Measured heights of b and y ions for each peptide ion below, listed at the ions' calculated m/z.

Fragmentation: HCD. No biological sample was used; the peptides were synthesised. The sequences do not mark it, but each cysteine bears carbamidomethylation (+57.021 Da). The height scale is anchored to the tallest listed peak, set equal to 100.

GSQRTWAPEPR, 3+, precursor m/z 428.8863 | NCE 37
145.0608 <5%> [b2]
175.1190 <18%> [y1]
249.6372 <17%> [y4++]
272.1717 <100%> [y2]
273.1194 <1%> [b3]
394.1959 <1%> [b7++]
401.2143 <8%> [y3]
429.2205 <9%> [b4]
498.2671 <56%> [y4]
506.7698 <1%> [y8++]
530.2681 <6%> [b5]
569.3042 <9%> [y5]
570.7991 <3%> [y9++]
614.3151 <1%> [y10++]
716.3475 <7%> [b6]
755.3835 <2%> [y6]
787.3846 <3%> [b7]
856.4312 <1%> [y7]

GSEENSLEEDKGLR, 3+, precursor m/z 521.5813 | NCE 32
145.0608 <44%> [b2]
175.1190 <17%> [y1]
237.1634 <5%> [y4++]
274.1034 <7%> [b3]
288.2030 <4%> [y2]
294.6768 <12%> [y5++]
345.2245 <40%> [y3]
359.1981 <10%> [y6++]
403.1460 <3%> [b4]
423.7194 <39%> [y7++]
473.3195 <47%> [y4]
480.2614 <48%> [y8++]
517.1889 <1%> [b5]
523.7775 <80%> [y9++]
580.7990 <100%> [y10++]
588.3464 <30%> [y5]
645.3203 <88%> [y11++]
709.8416 <48%> [y12++]
717.3890 <48%> [y6]
753.3575 <1%> [y13++]
846.4316 <71%> [y7]
959.5156 <22%> [y8]
1046.5476 <15%> [y9]
1160.5906 <5%> [y10]

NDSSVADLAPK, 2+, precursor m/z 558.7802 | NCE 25
147.1128 <4%> [y1]
230.0771 <97%> [b2]
244.1656 <44%> [y2]
315.2027 <18%> [y3]
317.1092 <18%> [b3]
357.2133 <2%> [y7++]
404.1412 <7%> [b4]
428.2867 <13%> [y4]
444.2453 <2%> [y9++]
501.7588 <1%> [y10++]
503.2096 <3%> [b5]
543.3137 <18%> [y5]
574.2467 <1%> [b6]
614.3508 <84%> [y6]
689.2737 <2%> [b7]
713.4192 <45%> [y7]
800.4512 <71%> [y8]
802.3577 <2%> [b8]
873.3948 <4%> [b9]
887.4833 <100%> [y9]
1002.5102 <11%> [y10]

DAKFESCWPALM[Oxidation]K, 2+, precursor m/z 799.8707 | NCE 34
147.1128 <26%> [y1]
187.0713 <8%> [b2]
294.1482 <76%> [y2]
315.1663 <22%> [b3]
407.2323 <32%> [y3]
462.2347 <51%> [b4]
478.2694 <11%> [y4]
512.7133 <3%> [b8++]
561.2397 <4%> [b9++]
575.3221 <100%> [y5]
591.2773 <25%> [b5]
596.7582 <2%> [b10++]
678.3093 <7%> [b6]
706.8387 <12%> [y11++]
742.3572 <5%> [y12++]
761.4014 <13%> [y6]
838.3400 <18%> [b7]
921.4321 <7%> [y7]
1008.4641 <16%> [y8]
1024.4193 <11%> [b8]
1137.5067 <14%> [y9]
1192.5092 <6%> [b10]
1284.5752 <12%> [y10]
1305.5933 <2%> [b11]